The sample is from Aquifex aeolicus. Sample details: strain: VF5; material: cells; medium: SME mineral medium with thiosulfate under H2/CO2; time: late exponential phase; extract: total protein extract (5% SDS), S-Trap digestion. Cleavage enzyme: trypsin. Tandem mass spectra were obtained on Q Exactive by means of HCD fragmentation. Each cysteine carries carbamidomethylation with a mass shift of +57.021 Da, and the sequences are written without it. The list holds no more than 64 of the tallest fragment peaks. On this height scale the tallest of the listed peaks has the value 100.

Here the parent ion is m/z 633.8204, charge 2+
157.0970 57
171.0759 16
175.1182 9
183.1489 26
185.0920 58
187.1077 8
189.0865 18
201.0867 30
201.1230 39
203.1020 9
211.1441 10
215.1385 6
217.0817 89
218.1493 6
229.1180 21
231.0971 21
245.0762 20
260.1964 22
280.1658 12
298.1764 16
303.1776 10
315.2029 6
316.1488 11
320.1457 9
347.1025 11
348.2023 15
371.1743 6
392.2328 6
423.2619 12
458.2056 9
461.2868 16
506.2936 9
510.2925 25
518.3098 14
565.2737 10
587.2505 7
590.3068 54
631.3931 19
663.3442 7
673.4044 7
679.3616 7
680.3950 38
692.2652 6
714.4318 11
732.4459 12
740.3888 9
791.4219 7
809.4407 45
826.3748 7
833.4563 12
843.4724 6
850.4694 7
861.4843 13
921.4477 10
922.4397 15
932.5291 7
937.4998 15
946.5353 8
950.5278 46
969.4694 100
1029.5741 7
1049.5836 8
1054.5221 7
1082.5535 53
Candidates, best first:
* SPLCEGLSYLK, near certain
Chemical formula: C56H91N13O18S
Error: -5.0 ppm
Matched intensity: 51%
Bond coverage: 8 of 10
From protein: Uncharacterized protein aq_796 (aq_796, O66984)
Neutral mass: 1265.626 Da
Residues the ladder does not order: G6-L7, L10-K11
Peak assignments:
157.0970 a2+
183.1489 internal-PL-CO
185.0920 b2+
201.1230 internal-LS
211.1441 internal-PL
260.1964 y2+
280.1658 b3-H2O+
298.1764 b3+
347.1025 internal-CEG
371.1743 internal-PLC
423.2619 y3+
458.2056 b4+
510.2925 y4+
587.2505 b5+
590.3068 y10++
680.3950 y6+
791.4219 y7-H2O+
809.4407 y7+
826.3748 b8-H2O+
969.4694 y8+
1082.5535 y9+